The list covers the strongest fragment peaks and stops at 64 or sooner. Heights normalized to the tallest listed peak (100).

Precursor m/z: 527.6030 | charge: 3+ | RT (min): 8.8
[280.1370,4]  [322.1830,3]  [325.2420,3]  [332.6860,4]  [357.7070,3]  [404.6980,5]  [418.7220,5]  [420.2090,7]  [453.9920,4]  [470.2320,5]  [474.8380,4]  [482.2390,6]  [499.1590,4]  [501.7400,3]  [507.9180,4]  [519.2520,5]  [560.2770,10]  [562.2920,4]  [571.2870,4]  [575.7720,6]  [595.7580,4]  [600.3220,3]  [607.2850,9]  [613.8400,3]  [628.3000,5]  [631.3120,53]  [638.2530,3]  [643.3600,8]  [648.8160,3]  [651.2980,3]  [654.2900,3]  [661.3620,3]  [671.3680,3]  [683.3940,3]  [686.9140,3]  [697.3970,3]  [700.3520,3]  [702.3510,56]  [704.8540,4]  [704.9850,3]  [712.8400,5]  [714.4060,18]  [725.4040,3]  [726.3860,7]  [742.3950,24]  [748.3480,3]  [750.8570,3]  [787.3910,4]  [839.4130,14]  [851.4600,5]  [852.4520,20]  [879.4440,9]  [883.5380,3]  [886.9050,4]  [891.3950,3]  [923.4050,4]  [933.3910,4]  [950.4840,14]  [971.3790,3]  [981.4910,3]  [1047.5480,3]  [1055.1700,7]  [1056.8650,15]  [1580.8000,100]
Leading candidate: RKWEAAHAAEQQR (confidence 99%)
Mods: none
Error: -6.1 ppm
Explained intensity: 61%
Backbone bonds with an ion: 7 of 12
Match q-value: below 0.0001
Source protein: Isoform 2 of HLA class I histocompatibility antigen, A alpha chain (HLA-A, P04439-2)
Order taken from the database: R1-K2, W3-E4, E10-R13
Interpreted peaks:
mz,ion
280.14,AAH internal
420.21,y7++
482.24,y9-H2O++
560.28,y4
600.32,b4
631.31,y5
648.82,y11++
671.37,b5
702.35,y6
714.41,a6
742.40,b6
839.41,y7
851.46,a7
879.44,b7
950.48,b8
981.49,y9
1580.80,parent

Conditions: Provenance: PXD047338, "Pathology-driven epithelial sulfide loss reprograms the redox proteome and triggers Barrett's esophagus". Sample source (organism): Homo sapiens. Conditions of this sample: material: esophageal biopsy. The sample was digested using trypsin. Source instrument: timsTOF Pro 2.